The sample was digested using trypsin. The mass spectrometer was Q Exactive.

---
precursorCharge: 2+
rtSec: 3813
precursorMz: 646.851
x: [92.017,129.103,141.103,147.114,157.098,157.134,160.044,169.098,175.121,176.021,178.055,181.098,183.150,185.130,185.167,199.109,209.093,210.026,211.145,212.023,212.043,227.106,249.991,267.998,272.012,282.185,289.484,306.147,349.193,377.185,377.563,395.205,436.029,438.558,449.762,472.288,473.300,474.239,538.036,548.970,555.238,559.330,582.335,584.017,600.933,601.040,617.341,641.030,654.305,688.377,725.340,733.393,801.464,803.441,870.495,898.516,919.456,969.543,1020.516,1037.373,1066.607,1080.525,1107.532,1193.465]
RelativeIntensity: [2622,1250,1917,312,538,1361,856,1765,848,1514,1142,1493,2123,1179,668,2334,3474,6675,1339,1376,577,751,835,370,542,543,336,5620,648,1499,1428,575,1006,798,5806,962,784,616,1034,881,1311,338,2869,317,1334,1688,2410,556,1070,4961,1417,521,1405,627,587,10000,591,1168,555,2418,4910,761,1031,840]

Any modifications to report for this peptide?
Nope.

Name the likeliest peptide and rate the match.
{"EPPAPLAGNTGLR": "99%"}

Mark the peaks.
* 175.121 = y1
* 617.341 = y6
* 688.377 = y7
* 801.464 = y8
* 898.516 = y9
* 449.762 = y9^2
* 1066.607 = y11
* 582.335 = y12^2
* 227.106 = b2
* 733.393 = b8
* 209.093 = b2-H2O
* 306.147 = b3-H2O
* 377.185 = b4-H2O
* 474.239 = b5-H2O
* 199.109 = a2
* 141.103 = int. PA-CO
* 157.134 = int. LA-CO
* 169.098 = int. PA
* 183.150 = int. PL-CO
* 185.130 = int. LA
* 211.145 = int. PL
* 282.185 = int. APL

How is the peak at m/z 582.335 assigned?
mz=582.335; ion=y12^2; description=the last 12 residues (PPAPLAGNTGLR), charge 2+

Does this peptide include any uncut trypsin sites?
None were missed.

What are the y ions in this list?
y1, y6, y7, y8, y9, y11 and y12.

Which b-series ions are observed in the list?
b2 and b8.